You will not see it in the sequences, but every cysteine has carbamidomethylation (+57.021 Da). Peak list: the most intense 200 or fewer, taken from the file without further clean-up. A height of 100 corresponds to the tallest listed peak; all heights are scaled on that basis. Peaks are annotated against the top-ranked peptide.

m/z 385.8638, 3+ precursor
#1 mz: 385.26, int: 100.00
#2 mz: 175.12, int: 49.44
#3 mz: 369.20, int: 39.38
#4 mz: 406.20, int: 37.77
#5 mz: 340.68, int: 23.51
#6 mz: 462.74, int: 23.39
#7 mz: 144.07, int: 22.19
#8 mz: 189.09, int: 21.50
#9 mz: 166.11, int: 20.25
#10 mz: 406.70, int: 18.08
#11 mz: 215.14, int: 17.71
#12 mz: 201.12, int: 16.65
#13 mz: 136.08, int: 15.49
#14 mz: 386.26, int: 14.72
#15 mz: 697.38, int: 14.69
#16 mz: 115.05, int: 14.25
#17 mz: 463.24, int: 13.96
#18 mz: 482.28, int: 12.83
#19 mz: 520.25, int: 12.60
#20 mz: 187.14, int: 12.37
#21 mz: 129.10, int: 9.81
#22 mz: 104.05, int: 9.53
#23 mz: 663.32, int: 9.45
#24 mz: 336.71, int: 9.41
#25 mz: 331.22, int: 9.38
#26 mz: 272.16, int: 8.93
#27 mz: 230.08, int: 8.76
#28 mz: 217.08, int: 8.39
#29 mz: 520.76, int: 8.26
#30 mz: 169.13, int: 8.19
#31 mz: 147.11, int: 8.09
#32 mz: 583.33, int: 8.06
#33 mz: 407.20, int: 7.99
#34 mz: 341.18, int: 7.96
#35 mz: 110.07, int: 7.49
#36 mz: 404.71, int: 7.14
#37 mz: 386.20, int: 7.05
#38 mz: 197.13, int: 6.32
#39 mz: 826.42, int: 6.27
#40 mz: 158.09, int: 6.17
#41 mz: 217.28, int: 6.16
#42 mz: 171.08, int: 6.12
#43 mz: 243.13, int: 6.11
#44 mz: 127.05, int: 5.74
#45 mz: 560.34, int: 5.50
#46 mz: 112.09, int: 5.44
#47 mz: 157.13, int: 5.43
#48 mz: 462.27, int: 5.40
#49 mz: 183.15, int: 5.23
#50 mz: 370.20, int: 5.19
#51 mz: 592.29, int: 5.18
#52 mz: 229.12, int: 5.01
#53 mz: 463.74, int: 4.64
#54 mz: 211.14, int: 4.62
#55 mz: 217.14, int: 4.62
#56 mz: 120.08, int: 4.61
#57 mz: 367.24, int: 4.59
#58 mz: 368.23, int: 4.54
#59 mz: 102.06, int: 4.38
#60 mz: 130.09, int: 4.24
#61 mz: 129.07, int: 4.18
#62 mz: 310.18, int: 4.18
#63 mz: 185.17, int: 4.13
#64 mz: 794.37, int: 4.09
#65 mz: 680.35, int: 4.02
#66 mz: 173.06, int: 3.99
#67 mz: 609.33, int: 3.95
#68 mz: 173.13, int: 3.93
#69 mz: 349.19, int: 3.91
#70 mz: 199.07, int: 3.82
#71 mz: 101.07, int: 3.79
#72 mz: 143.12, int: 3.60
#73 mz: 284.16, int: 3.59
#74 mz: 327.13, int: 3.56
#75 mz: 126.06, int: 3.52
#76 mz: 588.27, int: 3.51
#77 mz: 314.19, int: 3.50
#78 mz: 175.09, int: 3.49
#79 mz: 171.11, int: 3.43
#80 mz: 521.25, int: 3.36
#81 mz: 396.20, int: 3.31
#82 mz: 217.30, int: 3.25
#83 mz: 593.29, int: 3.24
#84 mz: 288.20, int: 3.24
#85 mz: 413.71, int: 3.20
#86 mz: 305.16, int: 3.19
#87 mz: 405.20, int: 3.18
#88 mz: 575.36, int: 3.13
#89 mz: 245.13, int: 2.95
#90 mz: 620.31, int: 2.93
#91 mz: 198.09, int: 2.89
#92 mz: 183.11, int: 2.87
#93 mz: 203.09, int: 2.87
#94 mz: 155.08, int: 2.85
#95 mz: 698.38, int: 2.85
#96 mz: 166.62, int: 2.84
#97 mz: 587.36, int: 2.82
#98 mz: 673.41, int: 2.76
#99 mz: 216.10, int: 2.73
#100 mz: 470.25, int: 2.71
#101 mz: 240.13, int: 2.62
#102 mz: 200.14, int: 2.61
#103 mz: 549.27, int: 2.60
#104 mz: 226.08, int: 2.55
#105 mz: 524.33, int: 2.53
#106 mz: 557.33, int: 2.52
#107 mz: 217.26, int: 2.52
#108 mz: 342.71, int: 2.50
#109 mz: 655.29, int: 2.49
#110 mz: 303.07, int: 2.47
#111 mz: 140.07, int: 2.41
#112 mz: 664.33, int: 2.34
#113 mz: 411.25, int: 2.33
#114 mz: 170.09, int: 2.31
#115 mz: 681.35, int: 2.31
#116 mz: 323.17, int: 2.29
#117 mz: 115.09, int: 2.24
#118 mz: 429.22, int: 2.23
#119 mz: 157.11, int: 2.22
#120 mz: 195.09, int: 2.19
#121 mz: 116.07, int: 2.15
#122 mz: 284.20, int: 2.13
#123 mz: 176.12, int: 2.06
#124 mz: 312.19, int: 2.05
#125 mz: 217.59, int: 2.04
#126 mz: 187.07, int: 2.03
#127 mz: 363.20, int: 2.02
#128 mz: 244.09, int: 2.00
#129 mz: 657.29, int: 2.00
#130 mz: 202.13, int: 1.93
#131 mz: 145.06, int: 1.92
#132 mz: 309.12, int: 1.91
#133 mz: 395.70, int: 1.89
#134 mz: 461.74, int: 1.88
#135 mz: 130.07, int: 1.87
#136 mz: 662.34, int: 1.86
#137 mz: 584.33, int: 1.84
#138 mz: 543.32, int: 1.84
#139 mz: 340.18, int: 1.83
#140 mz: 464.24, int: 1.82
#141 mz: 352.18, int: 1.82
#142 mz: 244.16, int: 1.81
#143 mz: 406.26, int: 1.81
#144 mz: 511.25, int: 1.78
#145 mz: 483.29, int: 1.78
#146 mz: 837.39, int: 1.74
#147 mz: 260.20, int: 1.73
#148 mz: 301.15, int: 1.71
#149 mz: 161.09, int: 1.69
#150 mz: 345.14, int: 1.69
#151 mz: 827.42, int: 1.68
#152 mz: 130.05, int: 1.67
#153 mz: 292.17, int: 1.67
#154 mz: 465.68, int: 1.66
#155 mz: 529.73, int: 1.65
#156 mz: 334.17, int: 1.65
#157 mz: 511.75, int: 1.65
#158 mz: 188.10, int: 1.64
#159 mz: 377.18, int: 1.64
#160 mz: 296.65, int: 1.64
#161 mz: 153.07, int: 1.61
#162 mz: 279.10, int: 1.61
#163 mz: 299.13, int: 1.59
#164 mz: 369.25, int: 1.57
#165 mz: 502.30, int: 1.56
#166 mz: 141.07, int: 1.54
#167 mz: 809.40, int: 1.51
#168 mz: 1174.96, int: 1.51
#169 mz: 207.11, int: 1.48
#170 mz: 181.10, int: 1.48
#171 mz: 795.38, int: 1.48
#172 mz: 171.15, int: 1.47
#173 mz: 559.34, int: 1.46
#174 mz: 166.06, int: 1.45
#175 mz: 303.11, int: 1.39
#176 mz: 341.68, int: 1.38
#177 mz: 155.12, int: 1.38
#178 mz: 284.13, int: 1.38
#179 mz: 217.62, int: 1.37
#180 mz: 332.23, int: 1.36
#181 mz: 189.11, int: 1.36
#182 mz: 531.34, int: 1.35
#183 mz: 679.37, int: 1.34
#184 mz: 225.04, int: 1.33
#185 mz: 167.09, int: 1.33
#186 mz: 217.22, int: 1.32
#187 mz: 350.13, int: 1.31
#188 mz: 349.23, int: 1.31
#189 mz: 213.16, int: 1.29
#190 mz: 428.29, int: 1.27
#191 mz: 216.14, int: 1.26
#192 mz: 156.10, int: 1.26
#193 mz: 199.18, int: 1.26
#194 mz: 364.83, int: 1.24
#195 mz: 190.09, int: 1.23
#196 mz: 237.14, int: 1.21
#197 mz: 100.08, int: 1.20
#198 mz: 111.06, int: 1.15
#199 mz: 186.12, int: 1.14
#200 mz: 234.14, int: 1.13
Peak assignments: [(175.12, "y1 +R"), (369.20, "y3 +GH"), (482.28, "y4 +I"), (583.33, "y5 +T"), (292.17, "y5++"), (697.38, "y6 +N"), (349.19, "y6++"), (826.42, "y7 +E"), (413.71, "y7++"), (470.25, "y8++ +L"), (217.08, "b2 +DT"), (157.11, "y1-H2O"), (158.09, "y1-NH3"), (352.18, "y3-NH3"), (680.35, "y6-NH3"), (340.18, "y6-H2O++"), (340.68, "y6-NH3++"), (404.71, "y7-H2O++"), (461.74, "y8-NH3++"), (199.07, "b2-H2O"), (189.09, "a2"), (272.16, "internal TIG"), (327.13, "internal ENT-H2O"), (345.14, "internal ENT"), (386.20, "internal NTIG"), (102.06, "immonium E"), (110.07, "immonium H"), (112.09, "immonium R-NH3"), (176.12, "y1 isotope"), (190.09, "a2 isotope"), (341.18, "y6-NH3++ isotope"), (341.68, "y6-NH3++ 2nd isotope"), (370.20, "y3 isotope"), (405.20, "y7-H2O++ isotope"), (483.29, "y4 isotope"), (584.33, "y5 isotope"), (698.38, "y6 isotope"), (827.42, "y7 isotope")]
Interpretation: DTLENTIGHR - 99%
Modified residues: none | Theoretical neutral mass: 1154.5680 Da | Precursor error: +1.4 ppm | Bonds covered: 7 of 9 | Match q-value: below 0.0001 | Organism: Homo sapiens | Precursor neutral mass: 1154.570 Da

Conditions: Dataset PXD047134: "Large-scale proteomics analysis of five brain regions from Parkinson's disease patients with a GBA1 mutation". Source organism: Homo sapiens. Conditions of this sample: material: brain tissue; clinical group: idiopathic Parkinson's disease. Proteins were proteolysed with trypsin. Instrument used: Q Exactive HF. Fragmentation used: HCD.